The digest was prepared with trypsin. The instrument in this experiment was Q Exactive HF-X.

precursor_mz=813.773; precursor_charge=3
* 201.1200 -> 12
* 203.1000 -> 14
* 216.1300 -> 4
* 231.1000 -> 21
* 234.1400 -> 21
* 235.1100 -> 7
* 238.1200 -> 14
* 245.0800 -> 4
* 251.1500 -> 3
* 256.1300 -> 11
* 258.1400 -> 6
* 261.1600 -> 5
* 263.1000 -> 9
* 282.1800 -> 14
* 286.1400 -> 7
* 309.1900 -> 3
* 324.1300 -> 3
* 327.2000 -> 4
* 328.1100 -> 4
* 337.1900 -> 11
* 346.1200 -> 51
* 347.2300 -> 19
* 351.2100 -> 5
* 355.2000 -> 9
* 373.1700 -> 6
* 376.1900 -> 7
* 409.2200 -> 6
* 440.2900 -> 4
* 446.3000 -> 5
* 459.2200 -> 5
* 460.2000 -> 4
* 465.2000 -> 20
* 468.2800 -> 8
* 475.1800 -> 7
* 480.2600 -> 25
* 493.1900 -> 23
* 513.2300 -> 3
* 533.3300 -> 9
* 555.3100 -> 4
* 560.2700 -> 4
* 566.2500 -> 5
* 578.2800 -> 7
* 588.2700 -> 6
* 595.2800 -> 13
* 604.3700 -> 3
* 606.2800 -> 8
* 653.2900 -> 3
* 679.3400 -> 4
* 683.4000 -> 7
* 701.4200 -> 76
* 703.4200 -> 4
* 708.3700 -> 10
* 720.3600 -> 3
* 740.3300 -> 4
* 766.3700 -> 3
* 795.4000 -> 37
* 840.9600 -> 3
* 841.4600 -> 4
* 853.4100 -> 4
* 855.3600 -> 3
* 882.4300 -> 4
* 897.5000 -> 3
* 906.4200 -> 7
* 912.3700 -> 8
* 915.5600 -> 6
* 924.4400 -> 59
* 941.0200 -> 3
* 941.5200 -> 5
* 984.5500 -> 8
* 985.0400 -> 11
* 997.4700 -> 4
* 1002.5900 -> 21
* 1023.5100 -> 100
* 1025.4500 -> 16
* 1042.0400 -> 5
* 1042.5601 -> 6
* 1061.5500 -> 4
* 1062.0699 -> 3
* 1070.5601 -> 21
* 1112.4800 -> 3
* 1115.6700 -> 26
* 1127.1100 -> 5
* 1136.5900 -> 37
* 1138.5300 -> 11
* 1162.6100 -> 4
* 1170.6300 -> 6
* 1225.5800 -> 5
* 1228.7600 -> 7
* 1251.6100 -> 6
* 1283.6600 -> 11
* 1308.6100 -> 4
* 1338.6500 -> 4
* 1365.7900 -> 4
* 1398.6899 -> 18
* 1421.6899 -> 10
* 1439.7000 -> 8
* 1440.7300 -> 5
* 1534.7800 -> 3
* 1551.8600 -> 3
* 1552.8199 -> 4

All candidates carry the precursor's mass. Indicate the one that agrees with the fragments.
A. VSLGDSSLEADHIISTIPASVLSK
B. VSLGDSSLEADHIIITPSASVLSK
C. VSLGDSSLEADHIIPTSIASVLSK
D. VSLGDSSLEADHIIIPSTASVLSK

A (VSLGDSSLEADHIISTIPASVLSK).

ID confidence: 0.99
Ions assigned:
mz,ion
216.1300,y2-H2O
238.1200,PAS-H2O internal
256.1300,PAS internal
282.1800,b3-H2O
286.1400,LGD internal
324.1300,ADH internal
347.2300,y3
351.2100,y7^2
355.2000,PASV internal
373.1700,SLGD internal
446.3000,y4
468.2800,PASVL internal
533.3300,y5
604.3700,y6
606.2800,b12^2
683.4000,y13^2
701.4200,y7
840.9600,y16^2
841.4600,y16^2 iso1
897.5000,y17^2
915.5600,y9
941.0200,y18^2
941.5200,y18^2 iso1
984.5500,y19^2
1002.5900,y10
1042.0400,y20^2
1061.5500,y21-H2O^2
1070.5601,y21^2
1115.6700,y11
1127.1100,y22^2
1170.6300,y23^2
1228.7600,y12
1365.7900,y13
1551.8600,y15